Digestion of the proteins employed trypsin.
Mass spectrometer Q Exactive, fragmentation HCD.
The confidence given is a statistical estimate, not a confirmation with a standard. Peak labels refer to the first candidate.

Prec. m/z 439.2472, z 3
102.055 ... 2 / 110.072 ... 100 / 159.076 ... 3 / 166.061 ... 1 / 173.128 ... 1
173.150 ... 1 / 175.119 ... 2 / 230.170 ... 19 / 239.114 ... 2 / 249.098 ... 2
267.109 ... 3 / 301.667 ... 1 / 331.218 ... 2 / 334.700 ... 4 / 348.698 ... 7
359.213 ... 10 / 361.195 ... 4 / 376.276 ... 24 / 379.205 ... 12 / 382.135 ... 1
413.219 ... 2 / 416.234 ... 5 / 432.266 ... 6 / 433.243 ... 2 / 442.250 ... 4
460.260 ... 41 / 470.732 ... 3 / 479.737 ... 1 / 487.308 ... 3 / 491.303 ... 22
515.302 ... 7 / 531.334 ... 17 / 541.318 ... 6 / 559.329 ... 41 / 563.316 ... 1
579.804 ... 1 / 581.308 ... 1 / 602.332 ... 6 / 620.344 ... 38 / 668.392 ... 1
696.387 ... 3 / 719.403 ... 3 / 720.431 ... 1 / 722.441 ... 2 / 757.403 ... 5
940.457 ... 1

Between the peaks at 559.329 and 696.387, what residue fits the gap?
They sit 137.058 apart, and that matches histidine (H) (residue mass 137.059).

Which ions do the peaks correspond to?
mz,ion
376.276,y1
491.303,y2
620.344,y3
757.403,y4
379.205,y4^2+
359.213,b1
460.260,b2
559.329,b3
696.387,b4
348.698,b4^2+
413.219,b5^2+
940.457,b6
470.732,b6^2+
602.332,y3-18
442.250,b2-18
541.318,b3-18
331.218,a1
432.266,a2
531.334,a3
668.392,a4
433.243,p-18^3+
239.114,internal HE-28
249.098,internal HE-18
267.109,internal HE
382.135,internal HED
102.055,immonium E
110.072,immonium H
230.170,whole tag

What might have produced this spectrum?
  (+229.16)-ETVHEDK(+229.16)	almost certain

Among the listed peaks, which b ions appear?
b1, b2, b3, b4, b5 and b6.

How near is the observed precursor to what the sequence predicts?
+0.9 ppm, based on a calculated m/z of 439.2468.

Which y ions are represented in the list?
y1, y2, y3 and y4.